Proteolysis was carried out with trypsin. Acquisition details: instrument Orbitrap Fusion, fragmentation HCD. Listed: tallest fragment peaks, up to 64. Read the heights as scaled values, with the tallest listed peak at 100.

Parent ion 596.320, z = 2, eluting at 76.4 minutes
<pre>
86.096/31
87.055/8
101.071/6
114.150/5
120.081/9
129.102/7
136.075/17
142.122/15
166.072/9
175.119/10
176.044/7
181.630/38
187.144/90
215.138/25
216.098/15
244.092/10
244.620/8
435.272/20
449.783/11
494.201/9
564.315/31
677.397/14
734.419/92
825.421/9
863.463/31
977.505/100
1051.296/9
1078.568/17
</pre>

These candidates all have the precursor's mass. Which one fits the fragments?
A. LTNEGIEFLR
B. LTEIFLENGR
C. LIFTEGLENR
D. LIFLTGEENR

LTNEGIEFLR, choice A.

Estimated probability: 0.99
Peaks accounted for:
977.505: y8
734.419: y6
187.144: a2
86.096: L/I immonium
863.463: y7
564.315: y4
215.138: b2
435.272: y3
216.098: internal TN
677.397: y5
244.092: internal NE
175.119: y1
120.081: F immonium
87.055: N immonium